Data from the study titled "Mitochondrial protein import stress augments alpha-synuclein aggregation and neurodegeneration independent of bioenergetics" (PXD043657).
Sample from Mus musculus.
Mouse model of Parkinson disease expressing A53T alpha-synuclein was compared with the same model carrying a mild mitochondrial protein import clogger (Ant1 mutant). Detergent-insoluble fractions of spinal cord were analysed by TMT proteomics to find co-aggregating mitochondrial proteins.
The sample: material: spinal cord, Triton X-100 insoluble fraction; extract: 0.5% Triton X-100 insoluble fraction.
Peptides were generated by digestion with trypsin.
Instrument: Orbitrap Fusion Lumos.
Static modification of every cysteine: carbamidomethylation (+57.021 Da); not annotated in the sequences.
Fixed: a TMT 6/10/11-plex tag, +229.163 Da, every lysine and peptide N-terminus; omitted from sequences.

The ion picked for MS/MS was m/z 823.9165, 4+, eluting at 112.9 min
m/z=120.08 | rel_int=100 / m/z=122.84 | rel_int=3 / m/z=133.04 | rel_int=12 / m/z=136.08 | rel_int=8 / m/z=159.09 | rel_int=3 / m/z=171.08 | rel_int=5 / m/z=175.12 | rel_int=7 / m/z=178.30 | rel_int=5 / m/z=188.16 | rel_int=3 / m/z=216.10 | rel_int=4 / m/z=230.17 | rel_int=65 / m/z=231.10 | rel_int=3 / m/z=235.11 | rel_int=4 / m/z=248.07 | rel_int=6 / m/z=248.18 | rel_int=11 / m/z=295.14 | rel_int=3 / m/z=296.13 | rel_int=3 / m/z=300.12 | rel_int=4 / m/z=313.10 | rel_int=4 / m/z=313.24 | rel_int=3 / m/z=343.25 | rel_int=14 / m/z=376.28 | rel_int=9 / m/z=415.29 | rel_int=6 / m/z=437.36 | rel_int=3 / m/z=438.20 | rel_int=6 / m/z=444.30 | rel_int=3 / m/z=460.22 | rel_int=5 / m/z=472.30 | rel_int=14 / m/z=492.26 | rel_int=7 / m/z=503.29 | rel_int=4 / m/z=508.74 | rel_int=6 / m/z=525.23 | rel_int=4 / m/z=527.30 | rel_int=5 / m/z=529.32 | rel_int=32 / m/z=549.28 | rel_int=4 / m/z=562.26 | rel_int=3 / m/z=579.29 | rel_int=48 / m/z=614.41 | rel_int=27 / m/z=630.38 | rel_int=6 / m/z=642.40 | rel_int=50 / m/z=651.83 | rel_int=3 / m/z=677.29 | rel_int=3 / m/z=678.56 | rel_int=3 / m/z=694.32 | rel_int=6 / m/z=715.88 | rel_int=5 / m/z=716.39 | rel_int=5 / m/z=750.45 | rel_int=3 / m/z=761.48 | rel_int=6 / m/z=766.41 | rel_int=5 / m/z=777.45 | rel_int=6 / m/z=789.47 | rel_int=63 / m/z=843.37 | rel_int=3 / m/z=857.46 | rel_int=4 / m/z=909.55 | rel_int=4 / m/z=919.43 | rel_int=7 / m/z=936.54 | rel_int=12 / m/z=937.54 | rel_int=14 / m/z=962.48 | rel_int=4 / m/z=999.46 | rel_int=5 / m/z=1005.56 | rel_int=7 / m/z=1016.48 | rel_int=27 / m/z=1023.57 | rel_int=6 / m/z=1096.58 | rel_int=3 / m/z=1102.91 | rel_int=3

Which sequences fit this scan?
LEGIFFSCSTEFNTGKPPQDSPYGR
Certainty: firm

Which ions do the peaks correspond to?
175.12 y1, 492.26 y4, 579.29 y5, 694.32 y6, 919.43 y8, 460.22 y8^2+, 1016.48 y9, 508.74 y9^2+, 715.88 y11^2+, 766.41 y12^2+, 343.25 b1, 472.30 b2, 529.32 b3, 642.40 b4, 789.47 b5, 936.54 b6, 1023.57 b7, 562.26 y5-NH3, 677.29 y6-NH3, 999.46 y9-NH3, 1005.56 b7-H2O, 444.30 a2, 614.41 a4, 761.48 a5, 216.10 int NT, 231.10 int TE, 235.11 int FS, 248.07 int SC, 295.14 int FF, 300.12 int DSP, 415.29 int GK, 438.20 int PPQD, 525.23 int PPQDS, 630.38 int NTGK, 120.08 imm F, 133.04 imm C(cam), 136.08 imm Y, 230.17 tag ion, 716.39 y11^2+ isotope, 937.54 b6 isotope

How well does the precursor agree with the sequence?
The m/z calculates to 823.9142, so the error is +2.8 ppm.

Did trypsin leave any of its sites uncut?
There are none.

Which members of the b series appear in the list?
b1, b2, b3, b4, b5, b6 and b7.

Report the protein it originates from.
Phytanoyl-CoA hydroxylase-interacting protein-like (Phyhipl, Q8BGT8), residues 224 to 248.